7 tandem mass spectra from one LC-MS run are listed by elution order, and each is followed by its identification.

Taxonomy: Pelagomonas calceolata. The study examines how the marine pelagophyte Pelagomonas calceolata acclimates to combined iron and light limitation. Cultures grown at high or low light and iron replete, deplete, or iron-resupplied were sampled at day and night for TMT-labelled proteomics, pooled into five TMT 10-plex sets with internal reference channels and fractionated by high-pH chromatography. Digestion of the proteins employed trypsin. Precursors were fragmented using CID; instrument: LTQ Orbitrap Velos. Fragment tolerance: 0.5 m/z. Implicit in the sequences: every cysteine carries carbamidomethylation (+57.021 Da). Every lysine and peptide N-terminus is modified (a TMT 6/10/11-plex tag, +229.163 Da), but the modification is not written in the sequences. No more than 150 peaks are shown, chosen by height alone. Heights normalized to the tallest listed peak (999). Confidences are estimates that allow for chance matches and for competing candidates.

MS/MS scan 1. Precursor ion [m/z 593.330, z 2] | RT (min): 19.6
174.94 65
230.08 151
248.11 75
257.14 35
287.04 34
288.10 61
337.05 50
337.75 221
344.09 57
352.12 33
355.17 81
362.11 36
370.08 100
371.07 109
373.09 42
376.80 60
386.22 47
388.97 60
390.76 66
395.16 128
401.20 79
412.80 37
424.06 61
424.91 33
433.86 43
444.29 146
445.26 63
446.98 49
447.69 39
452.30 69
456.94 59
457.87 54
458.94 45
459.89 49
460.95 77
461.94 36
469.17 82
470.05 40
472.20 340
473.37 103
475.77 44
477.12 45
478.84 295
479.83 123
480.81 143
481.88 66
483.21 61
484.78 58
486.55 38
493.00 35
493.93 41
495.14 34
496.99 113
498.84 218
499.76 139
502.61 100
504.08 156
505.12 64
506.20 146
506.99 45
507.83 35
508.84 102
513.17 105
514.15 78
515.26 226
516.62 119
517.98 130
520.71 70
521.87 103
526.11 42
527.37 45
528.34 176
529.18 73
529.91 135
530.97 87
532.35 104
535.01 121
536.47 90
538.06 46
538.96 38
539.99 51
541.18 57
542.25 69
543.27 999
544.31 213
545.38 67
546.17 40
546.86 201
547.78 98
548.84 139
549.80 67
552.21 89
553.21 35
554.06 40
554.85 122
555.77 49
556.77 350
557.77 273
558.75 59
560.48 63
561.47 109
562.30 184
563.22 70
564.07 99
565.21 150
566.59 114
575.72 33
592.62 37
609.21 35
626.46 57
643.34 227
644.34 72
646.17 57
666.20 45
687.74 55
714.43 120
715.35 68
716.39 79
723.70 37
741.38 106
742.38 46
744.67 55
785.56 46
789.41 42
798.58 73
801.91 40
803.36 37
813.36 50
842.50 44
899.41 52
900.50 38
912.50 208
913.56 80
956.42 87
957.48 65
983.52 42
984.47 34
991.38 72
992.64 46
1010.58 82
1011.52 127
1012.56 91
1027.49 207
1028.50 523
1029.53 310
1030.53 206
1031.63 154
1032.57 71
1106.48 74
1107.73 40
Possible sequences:
* GGGAAPTGNVR (99%)
Mods: only the fixed ones
Formula: C46[13C]4H85N16[15N]O16
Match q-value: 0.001
Species: Pelagomonas calceolata
Annotated peaks: 543.27 = b5 | 472.20 = b4 | 643.34 = y6 | 544.31 = b5+i | 912.50 = b9 | 444.29 = a4 | 1011.52 = b10 | 714.43 = y7 | 741.38 = b7 | 473.37 = b4+i | 1012.56 = b10+i | 913.56 = b9+i | 401.20 = b3 | 644.34 = y6+i | 715.35 = y7+i | 899.41 = y10 | 742.38 = b7+i | 842.50 = y9 | 900.50 = y10+i

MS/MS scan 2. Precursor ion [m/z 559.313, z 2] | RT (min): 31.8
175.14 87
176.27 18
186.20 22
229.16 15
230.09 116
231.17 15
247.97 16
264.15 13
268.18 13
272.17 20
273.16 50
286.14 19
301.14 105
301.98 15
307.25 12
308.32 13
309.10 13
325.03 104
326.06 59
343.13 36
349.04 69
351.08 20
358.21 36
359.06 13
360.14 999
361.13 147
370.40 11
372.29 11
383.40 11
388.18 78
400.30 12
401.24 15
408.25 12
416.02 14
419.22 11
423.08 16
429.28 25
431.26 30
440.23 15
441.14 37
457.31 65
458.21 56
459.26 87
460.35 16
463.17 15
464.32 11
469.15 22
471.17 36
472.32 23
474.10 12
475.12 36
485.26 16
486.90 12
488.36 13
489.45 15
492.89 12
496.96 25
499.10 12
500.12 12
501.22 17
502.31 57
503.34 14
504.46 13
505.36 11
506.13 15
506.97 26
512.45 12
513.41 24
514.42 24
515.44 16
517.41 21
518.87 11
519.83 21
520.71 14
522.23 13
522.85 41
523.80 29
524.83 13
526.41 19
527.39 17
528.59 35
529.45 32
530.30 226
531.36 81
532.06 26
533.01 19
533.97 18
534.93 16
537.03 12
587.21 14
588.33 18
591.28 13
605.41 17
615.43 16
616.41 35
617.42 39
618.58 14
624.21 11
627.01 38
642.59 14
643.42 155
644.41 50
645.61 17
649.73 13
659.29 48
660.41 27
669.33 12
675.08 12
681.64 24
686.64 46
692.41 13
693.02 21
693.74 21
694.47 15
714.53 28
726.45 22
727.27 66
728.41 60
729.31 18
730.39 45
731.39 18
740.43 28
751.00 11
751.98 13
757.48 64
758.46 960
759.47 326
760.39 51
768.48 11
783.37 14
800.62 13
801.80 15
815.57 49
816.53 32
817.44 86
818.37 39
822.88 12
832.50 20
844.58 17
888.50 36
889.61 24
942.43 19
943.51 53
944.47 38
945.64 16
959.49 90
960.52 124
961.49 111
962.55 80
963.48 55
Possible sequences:
* ASAALDGQR (99%)
Mods: only the fixed ones
Formula: C43[13C]4H81N14[15N]O16
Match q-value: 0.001
Annotated peaks: 360.14 = y3 | 758.46 = b6 | 759.47 = b6+i | 530.30 = b4 | 643.42 = b5 | 361.13 = y3+i | 301.14 = b1 | 175.14 = y1 | 459.26 = b3 | 817.44 = y8 | 531.36 = b4+i | 388.18 = b2 | 502.31 = a4 | 943.51 = b8 | 273.16 = a1 | 644.41 = b5+i | 815.57 = b7 | 659.29 = y6 | 818.37 = y8+i | 944.47 = b8+i | 343.13 = y3-NH3 | 475.12 = y4 | 816.53 = b7+i | 431.26 = a3 | 740.43 = b6-H2O | 660.41 = y6+i | 460.35 = b3+i

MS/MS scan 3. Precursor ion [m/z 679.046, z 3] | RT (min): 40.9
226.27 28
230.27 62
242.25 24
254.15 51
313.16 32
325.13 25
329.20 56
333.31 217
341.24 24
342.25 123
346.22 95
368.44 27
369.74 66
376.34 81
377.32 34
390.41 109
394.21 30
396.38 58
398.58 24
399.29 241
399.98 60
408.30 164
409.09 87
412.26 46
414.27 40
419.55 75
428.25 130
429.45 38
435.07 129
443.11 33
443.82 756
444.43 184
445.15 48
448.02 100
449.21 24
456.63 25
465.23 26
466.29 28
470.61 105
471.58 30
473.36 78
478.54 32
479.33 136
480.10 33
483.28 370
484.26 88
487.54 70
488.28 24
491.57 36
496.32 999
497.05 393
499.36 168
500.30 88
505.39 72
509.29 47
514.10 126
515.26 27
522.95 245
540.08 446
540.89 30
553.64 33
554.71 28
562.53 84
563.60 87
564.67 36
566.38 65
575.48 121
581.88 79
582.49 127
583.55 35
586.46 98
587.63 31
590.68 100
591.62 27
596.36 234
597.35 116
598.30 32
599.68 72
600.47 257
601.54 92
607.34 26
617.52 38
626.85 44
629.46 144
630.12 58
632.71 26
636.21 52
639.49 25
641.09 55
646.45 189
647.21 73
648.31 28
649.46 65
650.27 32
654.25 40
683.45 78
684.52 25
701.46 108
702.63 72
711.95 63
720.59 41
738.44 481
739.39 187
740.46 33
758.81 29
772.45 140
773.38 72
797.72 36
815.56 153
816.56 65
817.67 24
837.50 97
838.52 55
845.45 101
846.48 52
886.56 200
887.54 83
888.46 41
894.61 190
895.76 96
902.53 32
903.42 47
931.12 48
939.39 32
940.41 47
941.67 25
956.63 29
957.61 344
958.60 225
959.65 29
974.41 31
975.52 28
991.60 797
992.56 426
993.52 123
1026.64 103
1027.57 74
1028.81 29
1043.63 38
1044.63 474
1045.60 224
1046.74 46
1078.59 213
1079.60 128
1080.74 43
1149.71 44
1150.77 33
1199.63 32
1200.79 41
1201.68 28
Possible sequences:
* VVATTNAASPGVAALHNGR (99%)
Mods: only the fixed ones
Formula: C84[13C]4H148N27[15N]O27
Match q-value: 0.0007
Annotated peaks: 496.32 = y10²⁺ | 991.60 = y10 | 443.82 = b7²⁺ | 738.44 = y7 | 1044.63 = b9 | 540.08 = y11²⁺ | 992.56 = y10+i | 483.28 = y4 | 957.61 = b8 | 600.47 = b4 | 522.95 = b9²⁺ | 596.36 = y5 | 958.60 = b8+i | 1045.60 = b9+i | 1078.59 = y11 | 886.56 = b7 | 894.61 = y9 | 739.39 = y7+i | 499.36 = b3 | 815.56 = b6 | 479.33 = y15³⁺ or b8²⁺ | 428.25 = b2 | 1079.60 = y11+i | 582.49 = b4-H2O | 575.48 = y12²⁺ | 597.35 = y5+i | 701.46 = b5 | 1026.64 = b9-H2O | 448.02 = y9²⁺ | 837.50 = y8 | 895.76 = y9+i | 346.22 = y3 | 601.54 = b4+i | 484.26 = y4+i | 562.53 = b10-H2O²⁺ | 887.54 = b7+i | 683.45 = b5-H2O | 816.56 = b6+i | 838.52 = y8+i | 1149.71 = y12 | 583.55 = b4-H2O+i | 1150.77 = y12+i | 684.52 = b5-H2O+i

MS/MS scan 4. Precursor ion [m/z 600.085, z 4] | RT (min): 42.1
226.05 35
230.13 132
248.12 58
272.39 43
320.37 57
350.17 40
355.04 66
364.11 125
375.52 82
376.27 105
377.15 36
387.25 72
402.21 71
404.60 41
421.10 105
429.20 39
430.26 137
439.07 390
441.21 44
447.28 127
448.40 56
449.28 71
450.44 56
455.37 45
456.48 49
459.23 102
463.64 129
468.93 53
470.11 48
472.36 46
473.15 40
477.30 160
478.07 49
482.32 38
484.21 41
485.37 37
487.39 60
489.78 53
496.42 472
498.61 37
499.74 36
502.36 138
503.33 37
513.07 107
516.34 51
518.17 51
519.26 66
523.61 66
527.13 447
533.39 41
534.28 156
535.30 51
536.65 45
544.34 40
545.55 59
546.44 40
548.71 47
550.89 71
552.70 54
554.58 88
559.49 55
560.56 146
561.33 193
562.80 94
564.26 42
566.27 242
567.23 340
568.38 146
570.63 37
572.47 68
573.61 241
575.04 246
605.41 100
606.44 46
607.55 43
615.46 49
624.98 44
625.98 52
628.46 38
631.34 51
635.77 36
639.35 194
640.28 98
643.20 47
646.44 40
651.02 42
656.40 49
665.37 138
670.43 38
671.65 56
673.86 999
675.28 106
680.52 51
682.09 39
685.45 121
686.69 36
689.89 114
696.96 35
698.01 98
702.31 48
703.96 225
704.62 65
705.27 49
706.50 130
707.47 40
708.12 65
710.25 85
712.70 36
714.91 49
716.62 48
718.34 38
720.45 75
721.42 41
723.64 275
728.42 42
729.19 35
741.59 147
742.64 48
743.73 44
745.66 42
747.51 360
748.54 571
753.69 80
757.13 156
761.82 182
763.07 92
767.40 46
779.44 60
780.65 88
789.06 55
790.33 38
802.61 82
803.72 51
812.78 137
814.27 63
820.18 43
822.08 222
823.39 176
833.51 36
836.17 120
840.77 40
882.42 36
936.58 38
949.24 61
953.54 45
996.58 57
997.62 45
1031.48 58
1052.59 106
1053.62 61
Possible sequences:
* DRPELLVPQEDRDASAK (99%)
Mods: only the fixed ones
Formula: C97[13C]8H175N27[15N]2O34
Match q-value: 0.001
Annotated peaks: 496.42 = y7²⁺ | 527.13 = b7²⁺ | 439.07 = y6²⁺ | 703.96 = b10²⁺ | 639.35 = b9²⁺ | 761.82 = b11²⁺ | 823.39 = b5-NH3 | 477.30 = b6²⁺ | 534.28 = y3 | 430.26 = y2-NH3 | 447.28 = y2 | 364.11 = b4²⁺ | 836.17 = y13²⁺ | 1052.59 = b7 | 376.27 = y1 | 605.41 = y4 | 720.45 = y5 | 1053.62 = b7+i | 535.30 = y3+i | 606.44 = y4+i | 953.54 = b6 | 721.42 = y5+i | 377.15 = y1+i

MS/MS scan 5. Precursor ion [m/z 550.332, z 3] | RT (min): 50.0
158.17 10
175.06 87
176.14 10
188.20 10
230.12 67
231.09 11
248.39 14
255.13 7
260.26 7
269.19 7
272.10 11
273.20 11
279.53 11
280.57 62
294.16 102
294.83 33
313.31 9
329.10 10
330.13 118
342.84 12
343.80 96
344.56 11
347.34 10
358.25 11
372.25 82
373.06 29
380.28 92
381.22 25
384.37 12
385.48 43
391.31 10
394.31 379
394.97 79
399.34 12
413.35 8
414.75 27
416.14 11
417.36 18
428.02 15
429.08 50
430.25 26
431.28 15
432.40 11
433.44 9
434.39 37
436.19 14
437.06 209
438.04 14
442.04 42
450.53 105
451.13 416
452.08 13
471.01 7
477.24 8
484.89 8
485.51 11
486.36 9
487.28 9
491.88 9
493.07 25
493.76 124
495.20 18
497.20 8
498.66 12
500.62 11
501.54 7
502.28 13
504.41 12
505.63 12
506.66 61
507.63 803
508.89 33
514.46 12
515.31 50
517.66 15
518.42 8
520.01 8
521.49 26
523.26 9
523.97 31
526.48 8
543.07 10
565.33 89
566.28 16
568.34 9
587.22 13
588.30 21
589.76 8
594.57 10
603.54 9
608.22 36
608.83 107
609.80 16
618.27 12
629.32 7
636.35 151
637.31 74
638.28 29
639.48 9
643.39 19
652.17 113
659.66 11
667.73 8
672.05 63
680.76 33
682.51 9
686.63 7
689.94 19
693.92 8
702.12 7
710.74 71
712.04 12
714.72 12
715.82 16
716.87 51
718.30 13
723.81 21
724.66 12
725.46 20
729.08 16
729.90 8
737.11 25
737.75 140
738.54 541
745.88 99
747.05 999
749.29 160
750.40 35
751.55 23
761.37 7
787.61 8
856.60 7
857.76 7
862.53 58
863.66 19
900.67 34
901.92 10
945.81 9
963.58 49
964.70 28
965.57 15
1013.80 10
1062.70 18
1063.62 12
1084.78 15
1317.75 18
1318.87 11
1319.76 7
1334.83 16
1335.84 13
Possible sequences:
* KVTLLAMSGDR (99%)
Mods: only the fixed ones
Formula: C66[13C]8H131N17[15N]2O20S
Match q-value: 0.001
Species: Pelagomonas calceolata
Annotated peaks: 507.63 = b5²⁺ | 451.13 = b4²⁺ | 394.31 = b3²⁺ | 749.29 = y7 | 636.35 = y6 | 737.75 = b10²⁺ | 330.13 = y3-NH3 | 652.17 = b8²⁺ | 608.83 = b7²⁺ | 294.16 = b1²⁺ | 343.80 = b2²⁺ | 565.33 = y5 | 175.06 = y1 | 637.31 = y6+i | 862.53 = y8 | 963.58 = y9 | 434.39 = y4 | 750.40 = y7+i | 900.67 = b4 | 680.76 = b9²⁺ | 964.70 = y9+i | 863.66 = y8+i | 566.28 = y5+i

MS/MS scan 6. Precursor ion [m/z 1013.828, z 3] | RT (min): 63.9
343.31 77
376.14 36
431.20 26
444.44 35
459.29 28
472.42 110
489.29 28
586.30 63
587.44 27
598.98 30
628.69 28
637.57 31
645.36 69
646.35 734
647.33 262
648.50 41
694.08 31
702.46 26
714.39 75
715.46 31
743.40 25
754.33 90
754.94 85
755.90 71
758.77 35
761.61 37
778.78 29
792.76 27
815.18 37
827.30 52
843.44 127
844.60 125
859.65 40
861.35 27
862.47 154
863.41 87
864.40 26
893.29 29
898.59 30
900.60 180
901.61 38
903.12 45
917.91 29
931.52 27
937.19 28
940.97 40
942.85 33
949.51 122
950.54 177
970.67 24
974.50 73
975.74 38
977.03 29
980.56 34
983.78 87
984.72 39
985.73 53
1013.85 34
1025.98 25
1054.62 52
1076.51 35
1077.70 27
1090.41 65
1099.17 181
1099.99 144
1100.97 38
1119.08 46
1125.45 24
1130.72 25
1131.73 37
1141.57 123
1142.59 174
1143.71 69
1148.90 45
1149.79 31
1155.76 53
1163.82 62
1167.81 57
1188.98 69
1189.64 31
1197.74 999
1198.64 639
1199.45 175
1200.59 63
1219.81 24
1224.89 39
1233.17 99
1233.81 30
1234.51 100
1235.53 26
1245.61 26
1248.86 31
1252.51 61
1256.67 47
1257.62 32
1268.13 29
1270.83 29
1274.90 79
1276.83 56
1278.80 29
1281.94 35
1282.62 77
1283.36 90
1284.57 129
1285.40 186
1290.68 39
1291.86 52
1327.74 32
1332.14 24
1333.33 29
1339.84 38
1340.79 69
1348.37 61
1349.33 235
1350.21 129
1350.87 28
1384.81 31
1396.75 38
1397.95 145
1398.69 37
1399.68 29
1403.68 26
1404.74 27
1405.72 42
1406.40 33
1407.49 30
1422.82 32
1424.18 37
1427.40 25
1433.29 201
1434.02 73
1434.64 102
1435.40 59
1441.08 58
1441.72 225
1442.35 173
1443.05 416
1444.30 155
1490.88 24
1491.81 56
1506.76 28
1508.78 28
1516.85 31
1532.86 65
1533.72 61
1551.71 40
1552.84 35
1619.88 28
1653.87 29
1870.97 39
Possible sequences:
* IENQEGLENFESICRETDAVMVAR (99%)
Mods: only the fixed ones
Formula: C124[13C]4H208N35[15N]O45S2
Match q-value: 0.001
Annotated peaks: 1197.74 = b18²⁺ | 646.35 = y6 | 647.33 = y6+i | 1349.33 = y23²⁺ | 1433.29 = b23²⁺ | 1099.17 = y19²⁺ | 900.60 = b6 | 1142.59 = b8 | 862.47 = y8 | 1397.95 = b22²⁺ | 1284.57 = y22²⁺ | 843.44 = b5 | 949.51 = y16²⁺ | 472.42 = b2 | 1233.17 = b19²⁺ | 754.33 = y13²⁺ | 863.41 = y8+i | 343.31 = b1 | 1282.62 = b20²⁺ | 714.39 = b4 | 974.50 = y9-NH3 | 1143.71 = b8+i | 586.30 = b3 | 1256.67 = b9 | 901.61 = b6+i | 1257.62 = b9+i | 715.46 = b4+i | 459.29 = y4-NH3 | 587.44 = b3+i | 1404.74 = b10+i | 1403.68 = b10 | 743.40 = y7-H2O

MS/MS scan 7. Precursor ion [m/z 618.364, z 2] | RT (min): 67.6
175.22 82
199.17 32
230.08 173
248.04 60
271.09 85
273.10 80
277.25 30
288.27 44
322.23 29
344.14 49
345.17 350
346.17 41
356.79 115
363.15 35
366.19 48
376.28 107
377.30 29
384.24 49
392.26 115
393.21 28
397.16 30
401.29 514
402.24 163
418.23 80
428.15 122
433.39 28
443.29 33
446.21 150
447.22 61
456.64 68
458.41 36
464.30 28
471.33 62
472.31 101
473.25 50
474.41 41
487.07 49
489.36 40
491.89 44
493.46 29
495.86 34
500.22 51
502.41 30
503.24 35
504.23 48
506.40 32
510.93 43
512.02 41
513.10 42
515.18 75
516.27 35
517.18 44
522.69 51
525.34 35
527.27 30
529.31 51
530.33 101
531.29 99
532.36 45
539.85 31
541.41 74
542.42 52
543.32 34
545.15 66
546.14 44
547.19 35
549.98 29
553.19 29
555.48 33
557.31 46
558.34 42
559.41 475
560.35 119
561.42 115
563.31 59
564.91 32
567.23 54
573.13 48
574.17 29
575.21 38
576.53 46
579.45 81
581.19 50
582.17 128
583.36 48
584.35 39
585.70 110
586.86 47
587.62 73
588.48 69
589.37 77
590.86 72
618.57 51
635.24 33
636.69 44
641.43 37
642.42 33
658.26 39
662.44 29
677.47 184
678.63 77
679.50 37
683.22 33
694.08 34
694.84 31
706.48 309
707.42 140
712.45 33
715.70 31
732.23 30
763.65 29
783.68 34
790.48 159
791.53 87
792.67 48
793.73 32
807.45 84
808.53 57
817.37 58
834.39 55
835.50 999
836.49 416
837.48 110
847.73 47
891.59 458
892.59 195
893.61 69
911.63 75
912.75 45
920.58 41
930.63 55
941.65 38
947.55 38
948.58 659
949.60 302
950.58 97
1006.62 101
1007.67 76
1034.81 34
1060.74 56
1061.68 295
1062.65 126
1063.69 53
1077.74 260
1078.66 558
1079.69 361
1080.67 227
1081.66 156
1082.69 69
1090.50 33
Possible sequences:
* DTLFELIR (99%)
Mods: only the fixed ones
Formula: C54[13C]4H95N12[15N]O16
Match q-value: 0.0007
Species: Pelagomonas calceolata
Annotated peaks: 835.50 = b5 | 948.58 = b6 | 401.29 = y3 | 559.41 = b3 | 891.59 = y7 | 836.49 = b5+i | 345.17 = b1 | 706.48 = b4 | 949.60 = b6+i | 1061.68 = b7 | 892.59 = y7+i | 677.47 = y5 | 402.24 = y3+i | 790.48 = y6 | 446.21 = b2 | 707.42 = b4+i | 1062.65 = b7+i | 560.35 = b3+i | 530.33 = y4 | 791.53 = y6+i | 807.45 = a5 | 175.22 = y1 | 418.23 = a2 | 678.63 = y5+i | 541.41 = b3-H2O | 447.22 = b2+i | 288.27 = y2